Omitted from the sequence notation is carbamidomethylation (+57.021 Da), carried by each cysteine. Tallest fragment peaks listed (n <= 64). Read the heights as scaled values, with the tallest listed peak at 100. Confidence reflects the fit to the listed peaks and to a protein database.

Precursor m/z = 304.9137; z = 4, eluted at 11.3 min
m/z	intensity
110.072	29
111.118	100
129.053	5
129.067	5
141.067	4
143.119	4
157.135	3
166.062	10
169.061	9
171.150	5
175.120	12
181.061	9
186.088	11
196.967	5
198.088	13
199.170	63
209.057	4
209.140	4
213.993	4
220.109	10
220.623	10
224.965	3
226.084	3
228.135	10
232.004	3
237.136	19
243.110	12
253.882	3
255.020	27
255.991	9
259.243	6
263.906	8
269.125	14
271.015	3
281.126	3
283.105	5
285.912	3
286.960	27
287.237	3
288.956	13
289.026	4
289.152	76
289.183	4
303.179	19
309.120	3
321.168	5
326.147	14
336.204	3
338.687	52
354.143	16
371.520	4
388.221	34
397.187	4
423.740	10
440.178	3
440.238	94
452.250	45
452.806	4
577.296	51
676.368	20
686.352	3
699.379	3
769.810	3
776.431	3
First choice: ANGAGAVVHHQR
ID confidence: confident, 99%
Molecular formula: C50H81N21O15 | Matched intensity: 56% | Bond coverage: 10 of 11 | From protein: Epsin-3 (EPN3, Q9H201) | Taxon: Homo sapiens | Measured neutral mass: 1215.626 Da | Order not shown by the fragments: A1-N2
Fragment matches:
110.072	29	Imm-H
111.118	100	?
129.053	5	?
129.067	5	int GA
141.067	4	?
143.119	4	?
157.135	3	?
166.062	10	?
169.061	9	b2-NH3
171.150	5	?
175.120	12	y1
181.061	9	?
186.088	11	b2
196.967	5	?
198.088	13	?
199.170	63	?
209.057	4	?
209.140	4	int VH-CO
213.993	4	?
220.109	10	?
220.623	10	y3++
224.965	3	?
226.084	3	b3-NH3
228.135	10	int GAV
232.004	3	?
237.136	19	int VH
243.110	12	b3
253.882	3	?
255.020	27	?
255.991	9	?
259.243	6	?
263.906	8	?
269.125	14	?
271.015	3	?
281.126	3	?
283.105	5	?
285.912	3	?
286.960	27	?
287.237	3	?
288.956	13	?
289.026	4	?
289.152	76	y4++
289.183	4	?
303.179	19	y2
309.120	3	?
321.168	5	?
326.147	14	?
336.204	3	int VVH
338.687	52	y5++
354.143	16	b5-NH3
371.520	4	?
388.221	34	y6++
397.187	4	?
423.740	10	y7++
440.178	3	?
440.238	94	y3
452.250	45	y8++
452.806	4	?
577.296	51	y4
676.368	20	y5
686.352	3	?
699.379	3	?
769.810	3	?
776.431	3	?

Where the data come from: Material from Homo sapiens was analysed. The fragments were produced by HCD.